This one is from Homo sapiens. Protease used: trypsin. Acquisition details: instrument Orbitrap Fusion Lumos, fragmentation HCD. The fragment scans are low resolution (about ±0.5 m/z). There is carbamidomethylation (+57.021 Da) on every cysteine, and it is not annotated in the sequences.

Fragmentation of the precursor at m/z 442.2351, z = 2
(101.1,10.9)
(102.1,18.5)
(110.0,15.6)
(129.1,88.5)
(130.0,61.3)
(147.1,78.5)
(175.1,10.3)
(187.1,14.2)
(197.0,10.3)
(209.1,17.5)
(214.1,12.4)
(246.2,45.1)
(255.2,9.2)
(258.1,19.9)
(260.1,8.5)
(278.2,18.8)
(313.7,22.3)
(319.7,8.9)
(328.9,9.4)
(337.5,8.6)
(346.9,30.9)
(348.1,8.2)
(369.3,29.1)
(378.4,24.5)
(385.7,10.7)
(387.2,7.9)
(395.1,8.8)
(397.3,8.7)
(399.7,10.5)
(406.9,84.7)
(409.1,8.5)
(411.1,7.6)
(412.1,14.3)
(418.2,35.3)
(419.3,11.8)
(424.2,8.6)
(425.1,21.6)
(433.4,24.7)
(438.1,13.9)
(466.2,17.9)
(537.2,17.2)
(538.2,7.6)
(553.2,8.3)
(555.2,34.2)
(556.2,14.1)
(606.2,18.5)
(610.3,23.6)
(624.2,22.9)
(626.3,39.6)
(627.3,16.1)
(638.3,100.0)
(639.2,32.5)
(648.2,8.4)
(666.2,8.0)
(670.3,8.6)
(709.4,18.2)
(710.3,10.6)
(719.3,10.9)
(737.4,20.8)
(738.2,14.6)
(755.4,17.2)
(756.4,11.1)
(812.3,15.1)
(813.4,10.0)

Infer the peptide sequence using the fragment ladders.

Since the precursor at m/z 442.2351 has charge 2+, its neutral mass is 882.456 Da.

y series read C-terminus first; origin at water plus a proton (19.018):
y1 147.1: +128.1 = K/Q
y2 260.1: +113.0 = L/I
y4 418.2: +158.1 = maybe A + S, or G + T; order not shown
y5 555.2: +137.0 = H
y6 626.3: +71.1 = A
y7 755.4: +129.1 = E
y8 812.3: +56.9 = G
MH+ minus the last y ion: 71.2 = A

b series | from N-terminus | start H+ (1.007):
b 129.1: +128.1 = maybe K/Q, or A + G; order not shown
b 258.1: +129.0 = E
b 466.2: +208.1 = maybe A + H; order not shown
b 537.2: +71.0 = A
b 624.2: +87.0 = S
b 737.4: +113.2 = L/I
What remains between the final b ion and the whole peptide (MH+, less water)? 128.1 = K/Q

matched_peptide = AGEAHASIK; calculated_mass = 882.456 Da. Telling L from I or K from Q takes more than these masses.

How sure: 99%
Ions assigned: 101.1 = a2 | 110.0 = immonium H | 129.1 = b2 | 147.1 = y1 | 258.1 = b3 | 260.1 = y2 | 278.2 = y5^2 | 313.7 = y6^2 | 378.4 = y7^2 | 406.9 = y8^2 | 418.2 = y4 | 419.3 = y4 M+1 | 433.4 = precursor-H2O^2 | 466.2 = b5 | 537.2 = b6 | 555.2 = y5 | 556.2 = y5 M+1 | 606.2 = b7-H2O | 624.2 = b7 | 626.3 = y6 | 627.3 = y6 M+1 | 719.3 = b8-H2O | 737.4 = b8 | 755.4 = y7 | 812.3 = y8 | 813.4 = y8 M+1